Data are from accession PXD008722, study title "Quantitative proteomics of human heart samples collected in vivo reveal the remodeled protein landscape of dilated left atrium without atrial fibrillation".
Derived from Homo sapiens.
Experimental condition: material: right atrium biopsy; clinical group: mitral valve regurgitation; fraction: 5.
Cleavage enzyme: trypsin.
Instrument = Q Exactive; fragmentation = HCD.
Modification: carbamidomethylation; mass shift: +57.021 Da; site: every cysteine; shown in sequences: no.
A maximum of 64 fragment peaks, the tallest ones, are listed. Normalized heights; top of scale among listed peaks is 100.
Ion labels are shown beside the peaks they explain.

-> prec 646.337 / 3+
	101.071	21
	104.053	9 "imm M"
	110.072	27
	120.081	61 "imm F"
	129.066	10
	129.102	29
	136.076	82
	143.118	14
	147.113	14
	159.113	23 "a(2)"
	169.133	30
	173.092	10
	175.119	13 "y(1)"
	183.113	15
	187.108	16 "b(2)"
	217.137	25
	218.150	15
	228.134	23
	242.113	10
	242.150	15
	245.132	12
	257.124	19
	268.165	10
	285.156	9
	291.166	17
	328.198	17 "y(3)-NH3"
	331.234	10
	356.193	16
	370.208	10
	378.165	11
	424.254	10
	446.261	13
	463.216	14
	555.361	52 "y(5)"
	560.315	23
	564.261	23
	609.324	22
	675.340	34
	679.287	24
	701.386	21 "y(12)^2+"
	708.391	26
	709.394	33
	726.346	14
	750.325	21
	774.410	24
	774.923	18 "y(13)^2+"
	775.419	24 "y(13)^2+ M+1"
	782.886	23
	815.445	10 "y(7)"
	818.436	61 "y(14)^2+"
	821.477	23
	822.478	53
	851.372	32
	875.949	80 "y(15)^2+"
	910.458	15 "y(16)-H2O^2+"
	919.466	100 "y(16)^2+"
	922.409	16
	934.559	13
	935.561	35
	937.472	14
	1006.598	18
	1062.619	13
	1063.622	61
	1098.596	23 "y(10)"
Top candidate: VSDSFFRPSVMEPILGR (prob. 0.99)
Molecular formula: C87H137N23O25S
Calculated mass: 1935.9877 Da
Cleavages seen: 9 of 16
Measured neutral mass: 1935.989 Da
Stretches of unproven order: F6-R7, P8-V10, M11-E12, P13-G16
Probable co-eluting peptide: GAVGALLVYDIAK (2+), giving b(2) 129.07, y(1) 147.11, y(2) 218.15, b(3) 228.13, b(4) 285.16, y(3) 331.23, b(5) 356.19, y(4) 446.26, y(5) 609.32, y(6) 708.39, y(7) 821.48, y(8) 934.56, y(10) 1062.62